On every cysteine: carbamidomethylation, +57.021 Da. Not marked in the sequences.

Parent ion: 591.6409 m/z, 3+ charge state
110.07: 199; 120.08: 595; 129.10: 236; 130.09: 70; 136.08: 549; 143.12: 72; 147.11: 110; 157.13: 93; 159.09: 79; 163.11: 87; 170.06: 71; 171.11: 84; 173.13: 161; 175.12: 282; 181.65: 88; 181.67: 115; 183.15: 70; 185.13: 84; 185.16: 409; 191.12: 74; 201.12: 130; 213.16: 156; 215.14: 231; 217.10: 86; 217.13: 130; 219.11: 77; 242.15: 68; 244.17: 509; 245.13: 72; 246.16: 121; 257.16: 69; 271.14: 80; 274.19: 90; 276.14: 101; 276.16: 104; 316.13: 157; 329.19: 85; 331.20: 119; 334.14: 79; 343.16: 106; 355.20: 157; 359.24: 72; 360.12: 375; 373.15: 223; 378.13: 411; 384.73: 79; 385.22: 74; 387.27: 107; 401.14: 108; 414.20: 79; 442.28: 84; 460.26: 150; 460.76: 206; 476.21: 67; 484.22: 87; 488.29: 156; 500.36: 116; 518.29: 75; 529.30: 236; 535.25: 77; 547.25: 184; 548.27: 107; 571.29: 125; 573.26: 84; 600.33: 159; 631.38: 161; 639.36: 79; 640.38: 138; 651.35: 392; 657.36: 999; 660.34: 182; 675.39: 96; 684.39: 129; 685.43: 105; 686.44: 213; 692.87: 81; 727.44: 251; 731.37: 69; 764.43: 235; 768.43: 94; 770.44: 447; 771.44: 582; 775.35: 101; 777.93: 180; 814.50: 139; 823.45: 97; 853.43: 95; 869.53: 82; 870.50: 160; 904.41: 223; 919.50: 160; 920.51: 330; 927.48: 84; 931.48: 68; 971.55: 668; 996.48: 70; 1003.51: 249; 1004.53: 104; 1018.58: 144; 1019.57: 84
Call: FEQAAIDEVLGAGVEPK
Confidence in the match: 99%
Could also be: none
Chemical formula: C79H125N19O27
Intensity explained: 27%
Bond coverage: 11 of 16
Order taken from the database: F1-A4, G13-E15
Matched peaks:
m/z 120.08: imm. F
m/z 129.10: y1-H2O
m/z 130.09: y1-NH3
m/z 147.11: y1
m/z 242.15: LGA internal
m/z 244.17: y2
m/z 271.14: QAA internal
m/z 355.20: y3-H2O
m/z 476.21: b4
m/z 529.30: y5
m/z 547.25: b5
m/z 600.33: y6
m/z 639.36: y7-H2O
m/z 657.36: y7
m/z 660.34: b6
m/z 770.44: y8
m/z 775.35: b7
m/z 904.41: b8
Further peaks fit a co-eluting peptide: LVTVSELLGPR, charge 2, m/z 592.36; its peaks: y1 175.12, b2 213.16, y3 329.19, y4 442.28, y7 771.44, y8 870.50, y9 971.55

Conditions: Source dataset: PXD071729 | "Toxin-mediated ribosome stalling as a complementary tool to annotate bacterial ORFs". Organism: Mycobacterium tuberculosis H37Rv. Protease used: trypsin. Run on Orbitrap Eclipse.